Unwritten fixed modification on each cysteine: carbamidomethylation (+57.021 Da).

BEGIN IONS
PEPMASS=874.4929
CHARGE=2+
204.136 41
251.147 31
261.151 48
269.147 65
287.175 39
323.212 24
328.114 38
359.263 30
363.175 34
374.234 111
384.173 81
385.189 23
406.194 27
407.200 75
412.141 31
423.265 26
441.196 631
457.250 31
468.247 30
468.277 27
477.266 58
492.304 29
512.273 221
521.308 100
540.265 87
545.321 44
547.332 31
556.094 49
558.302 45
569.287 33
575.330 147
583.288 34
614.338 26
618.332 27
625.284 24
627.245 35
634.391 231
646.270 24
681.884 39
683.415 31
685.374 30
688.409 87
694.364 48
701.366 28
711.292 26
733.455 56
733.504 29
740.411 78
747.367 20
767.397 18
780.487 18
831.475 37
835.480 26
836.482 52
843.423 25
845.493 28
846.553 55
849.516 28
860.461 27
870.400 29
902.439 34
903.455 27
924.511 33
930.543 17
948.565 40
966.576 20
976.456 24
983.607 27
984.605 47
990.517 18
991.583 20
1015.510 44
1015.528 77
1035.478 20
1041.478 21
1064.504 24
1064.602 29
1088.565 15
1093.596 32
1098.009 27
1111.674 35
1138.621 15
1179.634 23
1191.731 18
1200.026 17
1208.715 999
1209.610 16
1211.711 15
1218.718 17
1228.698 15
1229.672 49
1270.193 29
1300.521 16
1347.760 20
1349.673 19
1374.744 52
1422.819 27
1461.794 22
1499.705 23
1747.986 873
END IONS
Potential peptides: {"(+26.02)-IEDGVPQHLVLFLGGK": 0.90}
Mass error: +2.5 ppm | Backbone bonds with an ion: 13 of 15 | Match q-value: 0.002 | Protein: Collagen alpha-3(VI) chain (Col6a3, E9PWQ3) | Residues: 1533-1548 | Observed mass: 1746.971 Da
Assignments: 204.136 -> y2; 261.151 -> y3; 374.234 -> y4; 521.308 -> y5; 634.391 -> y6; 733.455 -> y7; 846.553 -> y8; 983.607 -> y9; 492.304 -> y9++; 1111.674 -> y10; 1208.715 -> y11; 740.411 -> y14++; 269.147 -> b2; 384.173 -> b3; 441.196 -> b4; 540.265 -> b5; 902.439 -> b8; 1015.528 -> b9; 614.338 -> b11++; 1374.744 -> b12; 966.576 -> y9-NH3; 1347.760 -> y13-NH3; 1461.794 -> y14-H2O; 747.367 -> b7-H2O; 512.273 -> a5; 251.147 -> internal HL; 363.175 -> internal PQH; 575.330 -> internal PQHLV; 688.409 -> internal PQHLVL

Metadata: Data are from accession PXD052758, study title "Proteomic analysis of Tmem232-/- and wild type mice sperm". The sample material stems from Mus musculus. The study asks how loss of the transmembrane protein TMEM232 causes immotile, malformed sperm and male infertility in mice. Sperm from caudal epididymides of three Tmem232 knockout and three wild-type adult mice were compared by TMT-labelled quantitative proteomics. Sample conditions: material: sperm from caudal epididymis; time: 8 weeks old; multiplexed genotypes: Tmem232 knockout and wild type. Proteins were cut into peptides with trypsin. These spectra were measured on timsTOF Pro. Where isotope peaks gave a fragment's charge, it was converted to its singly charged m/z.